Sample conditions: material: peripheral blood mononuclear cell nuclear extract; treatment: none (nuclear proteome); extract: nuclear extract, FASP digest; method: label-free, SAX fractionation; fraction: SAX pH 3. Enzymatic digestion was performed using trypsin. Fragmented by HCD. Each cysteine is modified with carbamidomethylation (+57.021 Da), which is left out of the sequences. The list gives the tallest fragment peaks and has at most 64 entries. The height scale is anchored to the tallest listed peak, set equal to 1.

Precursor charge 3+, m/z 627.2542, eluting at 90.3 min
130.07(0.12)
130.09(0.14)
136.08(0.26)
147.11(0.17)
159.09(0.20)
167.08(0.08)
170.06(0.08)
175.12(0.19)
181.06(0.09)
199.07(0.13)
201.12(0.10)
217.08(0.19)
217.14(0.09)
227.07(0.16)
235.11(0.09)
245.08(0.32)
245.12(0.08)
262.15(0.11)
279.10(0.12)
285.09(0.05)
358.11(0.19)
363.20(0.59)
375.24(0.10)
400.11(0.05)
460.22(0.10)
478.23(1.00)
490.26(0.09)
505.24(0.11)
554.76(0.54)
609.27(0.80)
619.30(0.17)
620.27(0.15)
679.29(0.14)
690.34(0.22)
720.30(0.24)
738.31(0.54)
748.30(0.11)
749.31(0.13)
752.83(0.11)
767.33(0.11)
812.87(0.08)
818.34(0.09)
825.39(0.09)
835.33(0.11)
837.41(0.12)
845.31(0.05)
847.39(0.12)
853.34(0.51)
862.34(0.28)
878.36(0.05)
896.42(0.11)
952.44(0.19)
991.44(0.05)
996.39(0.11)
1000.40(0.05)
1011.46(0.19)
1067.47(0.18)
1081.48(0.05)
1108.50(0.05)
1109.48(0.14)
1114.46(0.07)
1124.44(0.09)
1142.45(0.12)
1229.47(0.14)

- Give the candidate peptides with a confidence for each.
  EDMFKDNFDEMDTSR
How sure: near certain, 99%

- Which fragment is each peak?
  - y1, 175.12
- a2, 217.08
- b2-H2O, 227.07
- b2, 245.08
- y2-NH3, 245.12
- y2, 262.15
- b3-H2O, 358.11
- y3, 363.20
- y4-H2O, 460.22
- y4, 478.23
- int. FKDN, 505.24
- y5, 609.27
- y11++, 679.29
- y6-H2O, 720.30
- y6, 738.31
- b6-H2O, 748.30
- y12++, 752.83
- y13++, 818.34
- y7-H2O, 835.33
- y7, 853.34
- b7-H2O, 862.34
- y8, 1000.40
- b9-H2O, 1124.44
- b9, 1142.45
- y10, 1229.47